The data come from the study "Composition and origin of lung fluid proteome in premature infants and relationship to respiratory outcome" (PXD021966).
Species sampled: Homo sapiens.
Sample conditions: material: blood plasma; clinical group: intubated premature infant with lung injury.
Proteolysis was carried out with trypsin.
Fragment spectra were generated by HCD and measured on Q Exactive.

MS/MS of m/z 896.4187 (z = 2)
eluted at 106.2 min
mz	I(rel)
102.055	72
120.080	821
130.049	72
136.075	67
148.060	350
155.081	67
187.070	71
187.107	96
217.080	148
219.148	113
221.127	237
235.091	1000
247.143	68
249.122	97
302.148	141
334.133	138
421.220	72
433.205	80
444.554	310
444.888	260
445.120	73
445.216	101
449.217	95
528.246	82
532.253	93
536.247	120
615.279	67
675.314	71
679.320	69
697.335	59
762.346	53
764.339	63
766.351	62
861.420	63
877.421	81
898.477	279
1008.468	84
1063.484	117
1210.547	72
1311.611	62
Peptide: TFPGFFSPMLGEFVSE
Estimated probability: 90%
Other candidates: nothing close
Elemental formula: C86H118N16O24S | Calculated monoisotopic mass: 1790.8226 Da | Error: +0.2 ppm | Matched intensity: 70% | Protein: Fibrinogen alpha chain (FGA, P02671) | Residues: 528-543 | Neutral mass: 1790.823 Da | Order taken from the database: T1-F2, P3-F6, P8-E12, F13-V14
Assigned peaks:
* 235.091 = y2
* 120.080 = imm(F)
* 148.060 = y1
* 221.127 = a2
* 217.080 = y2-18
* 302.148 = internal-FPG
* 536.247 = internal-PGFFS
* 219.148 = internal-FV-28
* 249.122 = b2
* 187.107 = internal-VS
* 449.217 = internal-FPGF
* 532.253 = b5-18
* 1008.468 = y9
* 528.246 = internal-PMLGE
* 433.205 = internal-GEFV
* 130.049 = y1-18
* 102.055 = imm(E)
* 187.070 = internal-GE
* 675.314 = internal-PMLGEF
* 679.320 = b6-18
* 247.143 = internal-FV
* 155.081 = internal-PG
* 1311.611 = b12
* 766.351 = b7-18
* 697.335 = b6